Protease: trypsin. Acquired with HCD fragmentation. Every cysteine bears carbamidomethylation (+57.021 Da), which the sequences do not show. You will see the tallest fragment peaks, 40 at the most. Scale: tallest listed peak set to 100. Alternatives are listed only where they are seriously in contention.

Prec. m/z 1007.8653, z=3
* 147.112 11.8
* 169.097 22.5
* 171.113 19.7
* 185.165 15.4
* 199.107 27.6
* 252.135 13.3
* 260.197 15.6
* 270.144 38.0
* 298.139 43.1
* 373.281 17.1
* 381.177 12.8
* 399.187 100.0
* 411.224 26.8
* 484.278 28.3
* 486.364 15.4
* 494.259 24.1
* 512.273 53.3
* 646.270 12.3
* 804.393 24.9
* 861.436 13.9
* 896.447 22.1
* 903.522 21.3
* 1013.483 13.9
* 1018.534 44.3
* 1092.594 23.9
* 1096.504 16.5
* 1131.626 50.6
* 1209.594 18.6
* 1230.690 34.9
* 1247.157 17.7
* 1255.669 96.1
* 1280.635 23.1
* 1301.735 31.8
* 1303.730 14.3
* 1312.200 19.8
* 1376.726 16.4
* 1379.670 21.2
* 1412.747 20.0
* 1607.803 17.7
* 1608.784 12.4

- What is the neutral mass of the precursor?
  Mass (neutral) 3020.574 Da, computed as (m/z − 1.00728) × 3.

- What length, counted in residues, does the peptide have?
  The peptide has 27 residues.

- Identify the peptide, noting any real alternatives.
  #1 TPAELPNDLRDQEQLAVLDNSSEILLK (0.99)

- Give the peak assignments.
  - 147.112: y1
- 169.097: internal-PA
- 171.113: a2
- 199.107: b2
- 252.135: b3-H2O
- 260.197: y2
- 270.144: b3
- 298.139: internal-PAE
- 373.281: y3
- 381.177: b4-H2O
- 399.187: b4
- 411.224: internal-PAEL
- 484.278: a5
- 486.364: y4
- 494.259: b5-H2O
- 512.273: b5
- 804.393: b14(2+)
- 896.447: b16(2+)
- 903.522: y8
- 1018.534: y9
- 1092.594: y19(2+)
- 1131.626: y10
- 1230.690: y11
- 1247.157: y22-NH3(2+)
- 1255.669: y22(2+)
- 1301.735: y12
- 1312.200: y23(2+)
- 1376.726: y24(2+)